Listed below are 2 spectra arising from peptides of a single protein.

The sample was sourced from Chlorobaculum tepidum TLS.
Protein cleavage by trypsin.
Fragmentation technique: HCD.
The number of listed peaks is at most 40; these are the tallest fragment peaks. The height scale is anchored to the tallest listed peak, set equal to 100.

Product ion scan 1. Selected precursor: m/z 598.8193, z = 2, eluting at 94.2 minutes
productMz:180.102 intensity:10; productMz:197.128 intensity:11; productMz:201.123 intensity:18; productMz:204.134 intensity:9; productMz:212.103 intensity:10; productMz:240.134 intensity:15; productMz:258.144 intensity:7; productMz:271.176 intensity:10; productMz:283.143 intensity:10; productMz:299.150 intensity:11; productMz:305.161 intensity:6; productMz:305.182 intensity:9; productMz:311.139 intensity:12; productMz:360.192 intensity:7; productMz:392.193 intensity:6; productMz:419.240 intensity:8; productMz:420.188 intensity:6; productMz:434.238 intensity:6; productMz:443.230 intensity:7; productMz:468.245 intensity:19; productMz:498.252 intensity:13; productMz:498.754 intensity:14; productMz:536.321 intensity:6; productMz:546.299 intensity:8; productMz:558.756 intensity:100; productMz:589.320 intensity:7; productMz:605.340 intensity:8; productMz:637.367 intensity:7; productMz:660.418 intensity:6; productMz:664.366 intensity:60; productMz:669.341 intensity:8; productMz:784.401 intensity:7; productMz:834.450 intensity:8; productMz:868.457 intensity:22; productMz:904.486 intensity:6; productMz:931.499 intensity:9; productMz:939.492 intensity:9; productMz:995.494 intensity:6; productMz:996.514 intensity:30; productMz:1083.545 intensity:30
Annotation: 204.13 is y2+, 305.18 is y3+, 468.25 is y4+, 664.37 is y6+, 868.46 is y8+, 939.49 is y9+, 996.51 is y10+, 1083.55 is y11+, 201.12 is b2+, 258.14 is b3+, 240.13 is b3-H2O+, 197.13 is int PV, 360.19 is int PVY
Peptide candidates:
- ISGAGFPVYTGK [99%]

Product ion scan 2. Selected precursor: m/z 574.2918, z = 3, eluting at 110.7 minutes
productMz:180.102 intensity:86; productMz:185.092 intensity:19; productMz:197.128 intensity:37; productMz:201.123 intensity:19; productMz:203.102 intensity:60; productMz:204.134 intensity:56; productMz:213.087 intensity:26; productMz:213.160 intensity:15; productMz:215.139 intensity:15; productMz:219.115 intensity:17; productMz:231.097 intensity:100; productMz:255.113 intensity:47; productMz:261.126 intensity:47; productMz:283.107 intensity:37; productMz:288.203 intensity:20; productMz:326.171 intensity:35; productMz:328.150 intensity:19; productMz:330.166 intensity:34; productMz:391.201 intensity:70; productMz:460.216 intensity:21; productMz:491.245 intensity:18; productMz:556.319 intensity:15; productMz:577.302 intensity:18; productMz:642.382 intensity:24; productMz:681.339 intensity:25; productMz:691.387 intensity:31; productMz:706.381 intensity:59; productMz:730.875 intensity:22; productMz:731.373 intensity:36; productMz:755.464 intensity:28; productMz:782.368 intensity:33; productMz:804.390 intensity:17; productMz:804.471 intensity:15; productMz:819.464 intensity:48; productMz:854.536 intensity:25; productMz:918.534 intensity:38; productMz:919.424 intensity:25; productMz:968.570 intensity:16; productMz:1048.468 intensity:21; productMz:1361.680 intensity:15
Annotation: 204.13 is y2+, 491.25 is y5+, 782.37 is y7+, 919.42 is y8+, 460.22 is y8++, 1048.47 is y9+, 1361.68 is y12+, 681.34 is y12++, 730.88 is y13++, 804.39 is y14++, 261.13 is b2+, 197.13 is b2-CH4SO+, 731.37 is y13++ M+1
Peptide candidates:
- LM[Oxidation]VSLLEHYQTADGK [99%]
Looks chimeric with: TEVLGLEM[Oxidation]LK (2+), giving 231.10 is b2+, 330.17 is b3+, 706.38 is y6+, 819.46 is y7+, 918.53 is y8+

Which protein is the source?
Serine--tRNA ligase (serS, Q8KES6).

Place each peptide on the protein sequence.
ISGAGFPVYTGK (162-173), LMVSLLEHYQTADGK (396-410).

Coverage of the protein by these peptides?
27 of 427 amino acid residues (6%).